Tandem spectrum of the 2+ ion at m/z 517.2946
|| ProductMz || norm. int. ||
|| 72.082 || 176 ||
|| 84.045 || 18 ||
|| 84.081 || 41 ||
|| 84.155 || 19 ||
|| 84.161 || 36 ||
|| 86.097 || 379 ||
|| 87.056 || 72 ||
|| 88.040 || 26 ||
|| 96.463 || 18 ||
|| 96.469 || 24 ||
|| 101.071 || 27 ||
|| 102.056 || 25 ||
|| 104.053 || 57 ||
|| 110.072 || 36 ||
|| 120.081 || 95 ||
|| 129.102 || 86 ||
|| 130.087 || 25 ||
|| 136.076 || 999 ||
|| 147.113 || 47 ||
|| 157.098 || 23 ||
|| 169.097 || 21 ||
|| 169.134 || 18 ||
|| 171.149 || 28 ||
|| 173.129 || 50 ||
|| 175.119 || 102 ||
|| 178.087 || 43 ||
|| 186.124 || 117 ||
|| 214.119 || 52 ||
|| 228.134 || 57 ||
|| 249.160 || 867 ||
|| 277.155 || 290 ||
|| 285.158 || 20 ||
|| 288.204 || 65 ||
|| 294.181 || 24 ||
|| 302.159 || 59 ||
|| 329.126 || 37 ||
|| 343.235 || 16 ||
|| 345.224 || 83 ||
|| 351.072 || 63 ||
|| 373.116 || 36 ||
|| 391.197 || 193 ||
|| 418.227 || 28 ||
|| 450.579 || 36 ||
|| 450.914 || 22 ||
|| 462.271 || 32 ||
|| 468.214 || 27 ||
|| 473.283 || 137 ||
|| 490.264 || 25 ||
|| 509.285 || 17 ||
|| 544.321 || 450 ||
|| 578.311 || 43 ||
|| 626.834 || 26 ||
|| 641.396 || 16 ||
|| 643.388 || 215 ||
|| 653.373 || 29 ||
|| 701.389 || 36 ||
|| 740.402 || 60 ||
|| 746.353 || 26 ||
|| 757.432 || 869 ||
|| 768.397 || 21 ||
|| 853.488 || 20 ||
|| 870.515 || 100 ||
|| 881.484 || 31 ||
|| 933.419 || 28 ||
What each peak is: 175.119 -> y1 +R; 288.204 -> y2 +L; 345.224 -> y3 +G; 473.283 -> y4 +Q; 544.321 -> y5 +A; 643.388 -> y6 +V; 757.432 -> y7 +N; 870.515 -> y8 +L; 277.155 -> b2 +YL; 391.197 -> b3 +N; 490.264 -> b4 +V; 740.402 -> y7-NH3; 853.488 -> y8-NH3; 249.160 -> a2; 462.271 -> a4; 186.124 -> internal NV-CO; 214.119 -> internal NV; 228.134 -> internal LN; 285.158 -> internal NVA; 72.082 -> imm(V); 84.045 -> imm(Q-NH3); 86.097 -> imm(L/I); 87.056 -> imm(N); 101.071 -> imm(Q); 136.076 -> imm(Y)
Top candidate: YLNVAQGLR
Confidence: 0.99
Modifications: none
Molecular formula: C46H76N14O13
Calculated monoisotopic mass: 1032.5716 Da
Share of listed intensity explained: 80%
Bonds covered: 8 of 8
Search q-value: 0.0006
Precursor neutral mass: 1032.575 Da

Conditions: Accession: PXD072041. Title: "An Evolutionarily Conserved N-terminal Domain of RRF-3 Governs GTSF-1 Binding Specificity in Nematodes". The study covers Caenorhabditis briggsae and Pristionchus pacificus. Recorded for this sample: material: whole animals (gravid adults); genotype: wild type; treatment: IgG control (rabbit IgG); time: adult; extract: immunoprecipitation. Protein cleavage by trypsin. Acquisition: HCD on Q Exactive Plus.